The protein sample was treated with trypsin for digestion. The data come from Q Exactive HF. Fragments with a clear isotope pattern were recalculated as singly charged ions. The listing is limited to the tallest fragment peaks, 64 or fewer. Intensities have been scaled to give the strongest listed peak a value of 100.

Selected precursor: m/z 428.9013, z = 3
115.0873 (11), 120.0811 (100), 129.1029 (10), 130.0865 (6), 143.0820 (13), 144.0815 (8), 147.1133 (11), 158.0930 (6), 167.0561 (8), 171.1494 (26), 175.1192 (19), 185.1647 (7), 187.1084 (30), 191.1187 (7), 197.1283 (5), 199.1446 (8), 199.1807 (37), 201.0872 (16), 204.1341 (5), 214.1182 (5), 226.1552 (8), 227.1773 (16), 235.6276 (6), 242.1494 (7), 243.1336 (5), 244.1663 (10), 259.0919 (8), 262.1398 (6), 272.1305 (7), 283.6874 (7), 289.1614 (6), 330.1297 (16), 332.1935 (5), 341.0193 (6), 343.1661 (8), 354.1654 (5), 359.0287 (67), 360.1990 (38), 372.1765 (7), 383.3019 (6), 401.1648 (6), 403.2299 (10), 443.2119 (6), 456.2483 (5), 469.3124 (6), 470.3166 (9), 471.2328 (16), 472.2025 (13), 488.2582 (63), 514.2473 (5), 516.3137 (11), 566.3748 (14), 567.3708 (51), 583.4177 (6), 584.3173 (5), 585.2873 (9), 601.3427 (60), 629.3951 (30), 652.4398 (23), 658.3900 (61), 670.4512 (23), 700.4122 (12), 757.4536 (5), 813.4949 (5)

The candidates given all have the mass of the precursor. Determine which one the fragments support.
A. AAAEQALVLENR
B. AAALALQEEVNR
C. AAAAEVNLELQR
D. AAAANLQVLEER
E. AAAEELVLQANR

E, sequence AAAEELVLQANR. The counts of b and y ions that match are 5 for A, 4 for B, 4 for C, 3 for D and 12 for E.

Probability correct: 99%
Fragment assignments:
* 115.0873 = a2
* 143.0820 = b2
* 158.0930 = y1-NH3
* 175.1192 = y1
* 214.1182 = b3
* 289.1614 = y2
* 330.1297 = int(AEE)
* 343.1661 = b4
* 354.1654 = int(EEL-H2O)
* 360.1990 = y3
* 372.1765 = int(EEL)
* 401.1648 = int(AAEE)
* 443.2119 = int(AEEL)
* 471.2328 = y4-NH3
* 472.2025 = b5
* 488.2582 = y4
* 584.3173 = y5-NH3
* 585.2873 = b6
* 601.3427 = y5
* 700.4122 = y6
* 813.4949 = y7